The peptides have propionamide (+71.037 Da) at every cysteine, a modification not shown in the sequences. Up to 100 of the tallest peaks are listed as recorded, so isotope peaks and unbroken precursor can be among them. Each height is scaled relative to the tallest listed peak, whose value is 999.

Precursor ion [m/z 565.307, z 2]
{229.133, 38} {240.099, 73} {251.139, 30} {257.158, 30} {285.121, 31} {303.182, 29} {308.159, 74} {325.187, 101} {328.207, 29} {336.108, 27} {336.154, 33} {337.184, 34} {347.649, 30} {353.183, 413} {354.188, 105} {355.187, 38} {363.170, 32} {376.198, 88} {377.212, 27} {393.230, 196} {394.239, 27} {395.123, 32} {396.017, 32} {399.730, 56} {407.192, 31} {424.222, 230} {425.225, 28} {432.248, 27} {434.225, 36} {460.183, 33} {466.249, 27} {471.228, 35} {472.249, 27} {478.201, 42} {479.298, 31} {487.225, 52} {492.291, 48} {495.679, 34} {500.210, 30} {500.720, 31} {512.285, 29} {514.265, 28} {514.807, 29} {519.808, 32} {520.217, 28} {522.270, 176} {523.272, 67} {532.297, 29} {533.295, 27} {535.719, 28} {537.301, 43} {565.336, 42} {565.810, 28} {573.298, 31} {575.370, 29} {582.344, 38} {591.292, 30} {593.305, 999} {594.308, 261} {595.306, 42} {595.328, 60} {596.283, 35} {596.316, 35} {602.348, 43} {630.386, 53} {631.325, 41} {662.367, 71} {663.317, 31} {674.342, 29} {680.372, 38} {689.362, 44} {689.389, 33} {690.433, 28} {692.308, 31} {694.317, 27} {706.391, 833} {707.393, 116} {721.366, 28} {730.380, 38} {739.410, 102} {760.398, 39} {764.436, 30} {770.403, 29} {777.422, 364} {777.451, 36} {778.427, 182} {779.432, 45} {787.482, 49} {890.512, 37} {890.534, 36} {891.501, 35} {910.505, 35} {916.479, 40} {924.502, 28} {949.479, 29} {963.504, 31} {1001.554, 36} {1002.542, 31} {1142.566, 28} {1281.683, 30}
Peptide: [Glu->pyro-Glu]-EQLAIAEFAR
Confidence: 0.75
Not ruled out: something unlisted 0.25
Observed mass: 1128.599 Da
Ion assignments:
m/z 229.133: y2-NH3
m/z 240.099: b2
m/z 325.187: a3
m/z 336.154: b3-NH3
m/z 353.183: b3
m/z 354.188: b3 iso1
m/z 376.198: y3-NH3
m/z 393.230: y3
m/z 407.192: b4-NH3
m/z 424.222: b4
m/z 425.225: b4 iso1
m/z 522.270: y4
m/z 523.272: y4 iso1
m/z 537.301: b5
m/z 593.305: y5
m/z 594.308: y5 iso1
m/z 595.306: y5 iso2
m/z 689.362: y6-NH3
m/z 706.391: y6
m/z 707.393: y6 iso1
m/z 760.398: y7-NH3
m/z 777.422: y7
m/z 778.427: y7 iso1
m/z 779.432: y7 iso2
m/z 890.512: y8
m/z 1001.554: y9-NH3

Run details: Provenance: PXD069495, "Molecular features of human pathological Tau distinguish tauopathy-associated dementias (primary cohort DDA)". This one is from Homo sapiens. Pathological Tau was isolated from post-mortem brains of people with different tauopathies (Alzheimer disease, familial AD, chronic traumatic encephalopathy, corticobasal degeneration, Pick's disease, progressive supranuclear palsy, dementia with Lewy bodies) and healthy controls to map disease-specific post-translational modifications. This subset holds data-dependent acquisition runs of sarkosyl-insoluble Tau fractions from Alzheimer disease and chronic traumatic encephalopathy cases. The digesting enzyme was trypsin. Acquisition instrument: timsTOF Pro.